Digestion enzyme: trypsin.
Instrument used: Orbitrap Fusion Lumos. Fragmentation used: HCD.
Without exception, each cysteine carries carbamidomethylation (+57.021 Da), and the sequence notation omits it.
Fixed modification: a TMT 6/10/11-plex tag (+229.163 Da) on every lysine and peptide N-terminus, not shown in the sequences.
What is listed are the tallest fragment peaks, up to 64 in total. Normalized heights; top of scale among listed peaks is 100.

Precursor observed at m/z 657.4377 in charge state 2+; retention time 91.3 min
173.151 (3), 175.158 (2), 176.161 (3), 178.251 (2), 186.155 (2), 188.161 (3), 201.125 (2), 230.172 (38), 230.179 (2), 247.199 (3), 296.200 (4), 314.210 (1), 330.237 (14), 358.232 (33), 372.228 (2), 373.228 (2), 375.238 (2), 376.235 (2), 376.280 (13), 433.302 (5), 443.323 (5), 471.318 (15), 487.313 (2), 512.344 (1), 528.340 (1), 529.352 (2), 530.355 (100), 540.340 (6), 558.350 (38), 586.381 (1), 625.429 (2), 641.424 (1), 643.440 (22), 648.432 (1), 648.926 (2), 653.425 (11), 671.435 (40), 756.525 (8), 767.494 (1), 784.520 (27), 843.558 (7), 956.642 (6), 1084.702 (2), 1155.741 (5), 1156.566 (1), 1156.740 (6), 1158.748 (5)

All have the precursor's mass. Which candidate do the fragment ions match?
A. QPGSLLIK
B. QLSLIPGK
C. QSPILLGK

B, that is, QLSLIPGK.

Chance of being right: 99%
Identified fragments: y1 (376.280); y2 (433.302); y3 (530.355); y4 (643.440); y5 (756.525); y6 (843.558); y7 (956.642); b1 (358.232); b2 (471.318); b3 (558.350); b4 (671.435); b5 (784.520); y3-H2O (512.344); y4-H2O (625.429); b3-H2O (540.340); b4-H2O (653.425); b5-NH3 (767.494); a1 (330.237); a2 (443.323); prec-H2O²⁺ (648.432); prec-NH3²⁺ (648.926); LS internal (201.125); LSL-H2O internal (296.200); LSL internal (314.210); whole tag (230.172)